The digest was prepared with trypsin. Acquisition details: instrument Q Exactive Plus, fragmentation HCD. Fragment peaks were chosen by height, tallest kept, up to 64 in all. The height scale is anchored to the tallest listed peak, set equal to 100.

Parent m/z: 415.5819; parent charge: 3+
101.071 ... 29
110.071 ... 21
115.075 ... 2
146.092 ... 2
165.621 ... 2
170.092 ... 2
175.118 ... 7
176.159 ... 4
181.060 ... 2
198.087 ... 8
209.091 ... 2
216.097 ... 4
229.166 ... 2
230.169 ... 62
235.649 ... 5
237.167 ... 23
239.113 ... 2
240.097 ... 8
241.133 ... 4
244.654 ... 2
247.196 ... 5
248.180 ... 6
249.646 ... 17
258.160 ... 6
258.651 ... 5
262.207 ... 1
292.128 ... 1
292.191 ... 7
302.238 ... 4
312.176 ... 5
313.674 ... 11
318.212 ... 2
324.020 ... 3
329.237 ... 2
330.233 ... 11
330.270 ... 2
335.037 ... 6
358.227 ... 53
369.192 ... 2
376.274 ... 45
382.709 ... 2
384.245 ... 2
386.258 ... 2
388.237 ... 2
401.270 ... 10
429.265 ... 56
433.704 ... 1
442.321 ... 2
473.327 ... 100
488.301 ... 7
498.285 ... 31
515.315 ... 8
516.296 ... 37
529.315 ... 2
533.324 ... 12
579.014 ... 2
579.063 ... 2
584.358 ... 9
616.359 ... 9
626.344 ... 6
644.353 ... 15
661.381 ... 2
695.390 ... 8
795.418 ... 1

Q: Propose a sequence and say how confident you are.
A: (tmt)-QASQQPK(tmt)
P(correct): 99%

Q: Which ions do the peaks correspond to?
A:
* 101.071 = immonium Q
* 198.087 = internal SQ-H2O
* 216.097 = internal SQ
* 230.169 = whole tag
* 237.167 = y2²⁺
* 330.233 = a1
* 358.227 = b1
* 376.274 = y1
* 401.270 = a2
* 429.265 = b2
* 473.327 = y2
* 488.301 = a3
* 498.285 = b3-H2O
* 516.296 = b3
* 584.358 = y3-NH3
* 616.359 = a4
* 626.344 = b4-H2O
* 644.353 = b4

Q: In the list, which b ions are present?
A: b1, b2, b3 and b4.

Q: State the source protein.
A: DNA polymerase delta subunit 3 (Pold3, Q9EQ28), residues 182 to 188.